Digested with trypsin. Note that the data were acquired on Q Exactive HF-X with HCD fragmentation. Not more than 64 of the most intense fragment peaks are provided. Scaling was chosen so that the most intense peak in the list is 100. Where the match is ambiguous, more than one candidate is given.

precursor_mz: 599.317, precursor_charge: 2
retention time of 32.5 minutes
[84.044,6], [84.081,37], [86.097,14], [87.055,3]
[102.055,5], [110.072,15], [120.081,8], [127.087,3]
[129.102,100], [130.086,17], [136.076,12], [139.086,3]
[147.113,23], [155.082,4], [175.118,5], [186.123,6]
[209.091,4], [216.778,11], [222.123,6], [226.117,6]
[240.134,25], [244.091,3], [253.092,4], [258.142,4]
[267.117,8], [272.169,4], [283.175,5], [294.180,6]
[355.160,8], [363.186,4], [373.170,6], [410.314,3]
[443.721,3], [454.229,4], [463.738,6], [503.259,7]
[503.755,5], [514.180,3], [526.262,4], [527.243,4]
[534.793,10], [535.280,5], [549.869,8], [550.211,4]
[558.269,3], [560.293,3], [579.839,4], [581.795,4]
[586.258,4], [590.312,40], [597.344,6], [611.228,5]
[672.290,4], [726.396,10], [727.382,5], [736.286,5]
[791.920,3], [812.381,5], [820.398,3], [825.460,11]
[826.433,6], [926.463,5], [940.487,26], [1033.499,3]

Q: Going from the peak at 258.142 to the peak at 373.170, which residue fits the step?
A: The separation is 115.028, consistent with aspartate (D) at residue mass 115.027.

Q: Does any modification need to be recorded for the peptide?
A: No, none to report.

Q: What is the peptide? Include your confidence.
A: EKDVERFFK
Conf.: almost certain, 99%

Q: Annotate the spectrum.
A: 84.04 = E-18 immonium | 84.08 = K-17 immonium | 102.06 = a1 | 120.08 = F immonium | 129.10 = y1-18 | 130.09 = y1-17 | 147.11 = y1 | 240.13 = b2-18 | 258.14 = b2 | 294.18 = y2 | 355.16 = b3-18 | 373.17 = b3 | 443.72 = b7-18^2 | 454.23 = b4-18 | 526.26 = b8^2 | 534.79 = y8^2 | 590.31 = prec-18^2 | 597.34 = y4 | 726.40 = y5 | 825.46 = y6 | 940.49 = y7 | 1033.50 = b8-18